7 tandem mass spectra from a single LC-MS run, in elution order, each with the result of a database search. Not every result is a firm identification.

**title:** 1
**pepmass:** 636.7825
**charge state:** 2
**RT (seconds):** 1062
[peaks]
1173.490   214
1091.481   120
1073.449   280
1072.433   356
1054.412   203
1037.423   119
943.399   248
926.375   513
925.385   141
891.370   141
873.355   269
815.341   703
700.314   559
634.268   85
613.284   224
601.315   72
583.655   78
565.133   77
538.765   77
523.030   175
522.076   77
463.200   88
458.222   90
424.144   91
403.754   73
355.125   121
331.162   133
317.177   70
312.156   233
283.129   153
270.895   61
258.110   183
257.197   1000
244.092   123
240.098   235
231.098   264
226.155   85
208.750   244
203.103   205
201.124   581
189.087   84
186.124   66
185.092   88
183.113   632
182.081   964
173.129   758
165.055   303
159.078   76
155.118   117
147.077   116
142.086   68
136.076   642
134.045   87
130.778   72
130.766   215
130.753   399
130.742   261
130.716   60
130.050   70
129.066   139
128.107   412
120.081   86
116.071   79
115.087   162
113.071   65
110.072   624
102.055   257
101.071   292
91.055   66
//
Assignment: VTEQDSKDSTY
Match confidence: 99%
Alternatives: none close
Mods: none
Calculated monoisotopic mass: 1271.5517 Da
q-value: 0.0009
Ion assignments: 182.081 -> y1, 173.129 -> a2, 815.341 -> y7, 136.076 -> imm Y, 183.113 -> b2-H2O, 201.124 -> b2, 700.314 -> y6, 926.375 -> y8-NH3, 1072.433 -> y9, 101.071 -> imm Q, 231.098 -> int TE, 102.055 -> imm E, 943.399 -> y8, 240.098 -> int EQ-H2O, 312.156 -> b3-H2O, 613.284 -> y5, 1173.490 -> y10, 203.103 -> int TE-CO, 258.110 -> int EQ, 283.129 -> y2, 925.385 -> y8-H2O, 331.162 -> int DSK, 244.092 -> int QD, 1091.481 -> b10, 458.222 -> b4, 463.200 -> y8-H2O^2+, 189.087 -> int ST

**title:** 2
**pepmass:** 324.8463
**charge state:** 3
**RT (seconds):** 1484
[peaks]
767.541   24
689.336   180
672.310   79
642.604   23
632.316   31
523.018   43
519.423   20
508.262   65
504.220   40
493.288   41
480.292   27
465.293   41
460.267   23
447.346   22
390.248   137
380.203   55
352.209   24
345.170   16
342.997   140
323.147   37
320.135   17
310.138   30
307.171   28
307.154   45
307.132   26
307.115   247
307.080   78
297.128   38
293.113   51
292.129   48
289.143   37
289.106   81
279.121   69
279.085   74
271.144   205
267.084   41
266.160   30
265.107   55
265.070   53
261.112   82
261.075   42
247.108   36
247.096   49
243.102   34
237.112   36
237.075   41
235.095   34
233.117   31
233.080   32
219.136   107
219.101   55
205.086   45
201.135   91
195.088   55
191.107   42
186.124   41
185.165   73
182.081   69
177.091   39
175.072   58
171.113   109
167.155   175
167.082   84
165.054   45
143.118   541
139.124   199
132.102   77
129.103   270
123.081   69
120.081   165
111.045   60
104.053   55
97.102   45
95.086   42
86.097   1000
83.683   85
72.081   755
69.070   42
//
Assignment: AVLGKGHQY
Match confidence: 99%
Alternatives: none close
Mods: none
Calculated monoisotopic mass: 971.5189 Da
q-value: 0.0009
Taxon: Homo sapiens
Ion assignments: 86.097 -> imm L/I, 72.081 -> imm V, 143.118 -> a2, 689.336 -> y6, 171.113 -> b2, 672.310 -> y6-NH3, 182.081 -> y1, 195.088 -> int GH, 380.203 -> int GKGH, 293.113 -> y2-NH3, 292.129 -> y2-H2O, 186.124 -> int GK, 504.220 -> y4, 323.147 -> int GHQ, 632.316 -> y5, 310.138 -> y2, 345.170 -> y6^2+

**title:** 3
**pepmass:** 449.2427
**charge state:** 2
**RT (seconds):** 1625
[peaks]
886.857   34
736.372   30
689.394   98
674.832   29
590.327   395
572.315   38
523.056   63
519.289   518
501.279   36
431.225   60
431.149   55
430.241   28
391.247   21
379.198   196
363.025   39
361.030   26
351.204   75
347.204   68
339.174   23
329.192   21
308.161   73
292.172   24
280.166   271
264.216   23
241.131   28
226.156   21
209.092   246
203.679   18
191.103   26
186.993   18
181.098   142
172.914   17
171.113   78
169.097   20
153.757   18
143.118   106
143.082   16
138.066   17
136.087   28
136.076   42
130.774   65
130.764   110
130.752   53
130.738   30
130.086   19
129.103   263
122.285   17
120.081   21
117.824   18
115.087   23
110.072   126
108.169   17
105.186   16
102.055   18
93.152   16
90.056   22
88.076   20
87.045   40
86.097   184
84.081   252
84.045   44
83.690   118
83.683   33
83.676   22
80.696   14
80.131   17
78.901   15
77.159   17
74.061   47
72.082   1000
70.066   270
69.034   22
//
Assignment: (-17.03)-QPVAATRTA
Match confidence: 99%
Alternatives: none close
Mods: cyclisation to pyroglutamate on the N-terminus
Calculated monoisotopic mass: 896.4716 Da
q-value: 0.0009
Taxon: Homo sapiens
Ion assignments: 72.082 -> imm V, 519.289 -> y5, 590.327 -> y6, 280.166 -> a3, 70.066 -> imm P, 209.092 -> b2, 379.198 -> b4, 181.098 -> a2, 143.118 -> int VA-CO, 689.394 -> y7, 171.113 -> int VA, 351.204 -> a4, 308.161 -> b3, 347.204 -> y3, 431.225 -> y4-NH3, 74.061 -> imm T, 84.045 -> a1, 572.315 -> y6-H2O, 501.279 -> y5-H2O, 430.241 -> y4-H2O, 191.103 -> y2, 115.087 -> int AA-CO, 90.056 -> y1, 329.192 -> y3-H2O, 143.082 -> int AA

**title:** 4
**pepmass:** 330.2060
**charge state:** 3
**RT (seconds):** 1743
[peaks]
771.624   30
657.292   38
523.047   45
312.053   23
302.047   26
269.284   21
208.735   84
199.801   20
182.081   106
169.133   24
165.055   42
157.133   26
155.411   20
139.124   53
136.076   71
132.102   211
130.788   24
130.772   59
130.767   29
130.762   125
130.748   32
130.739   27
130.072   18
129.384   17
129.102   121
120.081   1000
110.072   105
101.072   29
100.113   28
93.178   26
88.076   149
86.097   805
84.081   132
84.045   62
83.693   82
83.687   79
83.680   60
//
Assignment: no peptide assigned

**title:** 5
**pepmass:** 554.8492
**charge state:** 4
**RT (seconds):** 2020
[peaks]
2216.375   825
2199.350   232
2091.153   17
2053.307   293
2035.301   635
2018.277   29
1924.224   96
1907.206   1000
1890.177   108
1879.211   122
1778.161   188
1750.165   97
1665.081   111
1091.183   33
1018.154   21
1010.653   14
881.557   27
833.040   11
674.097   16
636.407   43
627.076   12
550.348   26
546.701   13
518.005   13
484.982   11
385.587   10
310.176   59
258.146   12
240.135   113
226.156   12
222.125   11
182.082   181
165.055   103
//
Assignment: GRVRTKTVKKAARVIIEKY
Match confidence: 90%
Alternatives: none close
Mods: none
Calculated monoisotopic mass: 2215.3641 Da
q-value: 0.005
Taxon: Homo sapiens
Ion assignments: 1907.206 -> b17, 2216.375 -> prec, 2035.301 -> b18, 1778.161 -> b16, 182.082 -> y1, 1879.211 -> a17, 240.135 -> int EK-H2O, 1665.081 -> b15, 1890.177 -> b17-NH3, 1750.165 -> a16, 310.176 -> y2, 636.407 -> b17^3+, 2018.277 -> b18-NH3, 550.348 -> prec-H2O^4+, 1018.154 -> b18^2+, 518.005 -> b14^3+, 258.146 -> int EK, 833.040 -> b15^2+, 484.982 -> b13^3+, 385.587 -> b10^3+

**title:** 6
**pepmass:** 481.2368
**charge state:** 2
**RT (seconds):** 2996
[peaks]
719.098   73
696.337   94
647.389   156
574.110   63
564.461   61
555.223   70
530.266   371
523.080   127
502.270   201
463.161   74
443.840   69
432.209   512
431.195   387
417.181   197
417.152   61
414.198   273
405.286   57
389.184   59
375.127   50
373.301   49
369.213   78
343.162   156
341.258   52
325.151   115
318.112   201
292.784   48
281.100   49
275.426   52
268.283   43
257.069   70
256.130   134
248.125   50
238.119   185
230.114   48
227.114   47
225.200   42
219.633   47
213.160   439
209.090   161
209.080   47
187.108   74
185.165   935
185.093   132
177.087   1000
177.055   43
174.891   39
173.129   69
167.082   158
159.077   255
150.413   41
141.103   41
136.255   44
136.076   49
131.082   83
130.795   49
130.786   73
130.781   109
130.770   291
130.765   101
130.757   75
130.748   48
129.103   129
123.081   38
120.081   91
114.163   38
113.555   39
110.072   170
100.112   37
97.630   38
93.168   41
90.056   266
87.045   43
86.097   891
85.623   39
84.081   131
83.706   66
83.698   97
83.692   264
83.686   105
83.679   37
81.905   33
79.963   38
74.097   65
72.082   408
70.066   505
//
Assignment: IVCDVPSASA
Match confidence: 99%
Alternatives: none close
Mods: none
Calculated monoisotopic mass: 960.4586 Da
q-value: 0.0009
Taxon: Homo sapiens
Ion assignments: 177.087 -> y2, 185.165 -> a2, 86.097 -> imm L/I, 432.209 -> y5, 70.066 -> imm P, 213.160 -> b2, 72.082 -> imm V, 431.195 -> b4, 530.266 -> b5, 414.198 -> y5-H2O, 90.056 -> y1, 159.077 -> y2-H2O, 502.270 -> a5, 318.112 -> int VCD, 417.181 -> int VCDV, 238.119 -> int PSA-H2O, 167.082 -> int PS-H2O, 343.162 -> int PSAS, 256.130 -> int PSA, 185.093 -> int PS, 696.337 -> b7-H2O, 248.125 -> y3, 230.114 -> y3-H2O

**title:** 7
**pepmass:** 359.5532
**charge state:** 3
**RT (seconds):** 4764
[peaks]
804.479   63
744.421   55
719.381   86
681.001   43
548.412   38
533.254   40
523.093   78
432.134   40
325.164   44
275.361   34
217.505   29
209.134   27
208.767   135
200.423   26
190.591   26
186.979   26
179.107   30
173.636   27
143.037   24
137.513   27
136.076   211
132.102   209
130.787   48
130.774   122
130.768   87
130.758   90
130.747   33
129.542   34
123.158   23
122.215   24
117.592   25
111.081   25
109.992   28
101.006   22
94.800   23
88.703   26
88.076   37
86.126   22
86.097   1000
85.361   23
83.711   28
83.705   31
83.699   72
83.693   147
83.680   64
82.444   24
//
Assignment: unidentified

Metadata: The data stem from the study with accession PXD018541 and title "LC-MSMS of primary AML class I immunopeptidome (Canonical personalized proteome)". organism=Homo sapiens. Sample details: material: leukemic blasts; clinical group: acute myeloid leukemia; extract: MHC class I peptides. The experiment did not involve protease digestion of the sample. Analysis was carried out on Q Exactive HF.